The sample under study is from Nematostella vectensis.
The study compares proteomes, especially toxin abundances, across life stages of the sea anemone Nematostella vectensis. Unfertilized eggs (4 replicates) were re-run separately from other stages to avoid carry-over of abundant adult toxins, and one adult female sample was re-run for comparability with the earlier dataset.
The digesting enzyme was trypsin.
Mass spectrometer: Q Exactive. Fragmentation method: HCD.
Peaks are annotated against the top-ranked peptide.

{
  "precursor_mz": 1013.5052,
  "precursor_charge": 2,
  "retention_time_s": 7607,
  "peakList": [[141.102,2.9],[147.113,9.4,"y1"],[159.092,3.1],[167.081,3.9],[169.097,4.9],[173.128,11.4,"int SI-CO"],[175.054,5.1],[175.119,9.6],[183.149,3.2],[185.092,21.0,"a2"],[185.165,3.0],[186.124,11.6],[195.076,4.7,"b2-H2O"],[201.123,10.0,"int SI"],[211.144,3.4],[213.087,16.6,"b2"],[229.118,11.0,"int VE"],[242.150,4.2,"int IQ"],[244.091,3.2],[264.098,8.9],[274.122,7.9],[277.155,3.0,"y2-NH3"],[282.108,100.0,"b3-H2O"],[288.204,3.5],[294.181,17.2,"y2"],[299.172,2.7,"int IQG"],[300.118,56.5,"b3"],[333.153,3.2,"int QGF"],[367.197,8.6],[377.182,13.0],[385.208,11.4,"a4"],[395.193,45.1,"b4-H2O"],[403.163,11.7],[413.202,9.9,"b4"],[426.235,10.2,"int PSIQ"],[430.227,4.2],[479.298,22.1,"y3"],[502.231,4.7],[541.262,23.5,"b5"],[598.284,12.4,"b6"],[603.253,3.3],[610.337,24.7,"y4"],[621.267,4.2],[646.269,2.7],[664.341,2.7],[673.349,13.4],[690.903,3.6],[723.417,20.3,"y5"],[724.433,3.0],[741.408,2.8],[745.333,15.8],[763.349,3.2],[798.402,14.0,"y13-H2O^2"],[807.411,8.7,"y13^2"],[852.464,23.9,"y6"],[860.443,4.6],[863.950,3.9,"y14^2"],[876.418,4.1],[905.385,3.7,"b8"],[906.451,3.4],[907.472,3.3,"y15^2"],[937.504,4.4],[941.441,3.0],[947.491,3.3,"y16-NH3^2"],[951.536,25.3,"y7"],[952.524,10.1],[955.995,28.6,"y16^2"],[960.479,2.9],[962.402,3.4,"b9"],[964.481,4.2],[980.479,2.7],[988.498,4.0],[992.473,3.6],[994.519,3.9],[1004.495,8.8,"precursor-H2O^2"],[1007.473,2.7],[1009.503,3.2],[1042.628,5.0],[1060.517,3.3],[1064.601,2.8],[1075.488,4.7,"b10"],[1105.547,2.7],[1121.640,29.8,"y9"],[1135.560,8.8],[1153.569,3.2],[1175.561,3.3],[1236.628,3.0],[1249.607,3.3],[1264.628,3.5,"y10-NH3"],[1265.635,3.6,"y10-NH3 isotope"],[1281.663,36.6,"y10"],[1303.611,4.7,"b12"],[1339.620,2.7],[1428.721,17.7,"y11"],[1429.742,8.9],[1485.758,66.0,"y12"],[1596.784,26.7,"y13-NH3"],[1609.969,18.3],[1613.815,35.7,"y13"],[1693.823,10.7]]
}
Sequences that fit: {"DPSIQGFC[Carbamidomethyl]GIVEIMK[Carbamidomethyl]FK": "90%"}
Molecular formula: C91H144N22O26S2
Theoretical neutral mass: 2025.0064 Da
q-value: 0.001
Protein's organism: Nematostella vectensis